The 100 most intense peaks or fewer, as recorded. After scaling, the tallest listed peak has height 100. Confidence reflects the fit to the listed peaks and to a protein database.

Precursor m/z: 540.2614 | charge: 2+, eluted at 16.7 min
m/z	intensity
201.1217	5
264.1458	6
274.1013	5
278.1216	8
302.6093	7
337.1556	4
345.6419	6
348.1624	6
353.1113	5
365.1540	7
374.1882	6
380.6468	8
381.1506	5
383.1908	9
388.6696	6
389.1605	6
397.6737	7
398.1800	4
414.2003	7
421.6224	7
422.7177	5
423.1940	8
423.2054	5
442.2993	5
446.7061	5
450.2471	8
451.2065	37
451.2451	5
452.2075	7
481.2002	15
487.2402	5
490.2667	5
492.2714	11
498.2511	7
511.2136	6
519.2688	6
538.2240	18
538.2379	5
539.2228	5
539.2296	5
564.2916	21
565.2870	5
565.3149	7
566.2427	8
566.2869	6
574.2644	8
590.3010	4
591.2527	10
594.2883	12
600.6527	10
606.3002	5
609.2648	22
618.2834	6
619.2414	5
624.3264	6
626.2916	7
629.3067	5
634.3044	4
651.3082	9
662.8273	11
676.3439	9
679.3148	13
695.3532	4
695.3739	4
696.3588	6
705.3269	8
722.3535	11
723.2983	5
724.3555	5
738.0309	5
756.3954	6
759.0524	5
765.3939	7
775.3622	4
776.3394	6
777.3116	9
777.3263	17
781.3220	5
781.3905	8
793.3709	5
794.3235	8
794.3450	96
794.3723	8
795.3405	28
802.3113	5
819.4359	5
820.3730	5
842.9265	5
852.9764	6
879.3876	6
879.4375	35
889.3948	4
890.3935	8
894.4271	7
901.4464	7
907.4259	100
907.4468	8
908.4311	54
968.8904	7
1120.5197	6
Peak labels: 629.3067 [y6], 894.4271 [y9], 451.2065 [b5], 564.2916 [b6], 679.3148 [b7], 794.3450 [b8], 397.6737 [b8++], 907.4259 [b9], 383.1908 [y4-H2O], 776.3394 [b8-H2O], 777.3116 [b8-NH3], 388.6696 [b8-H2O++], 389.1605 [b8-NH3++], 890.3935 [b9-NH3], 481.2002 [internal-HLDD], 452.2075 [b5 13C], 908.4311 [b9 13C]
Suggested sequence: NAAGHLDDLPG (confidence 99%)
Formula: C45H70N14O17
Theoretical neutral mass: 1078.5043 Da
Share of listed intensity explained: 40%
Backbone bonds with an ion: 6 of 10
Observed mass: 1078.508 Da

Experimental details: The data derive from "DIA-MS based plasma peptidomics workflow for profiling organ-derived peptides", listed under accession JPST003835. Derived from Mus musculus. Conditions of this sample: material: kidney; extract: endogenous peptide extract. No protease was added before measurement. The instrument used was timsTOF HT.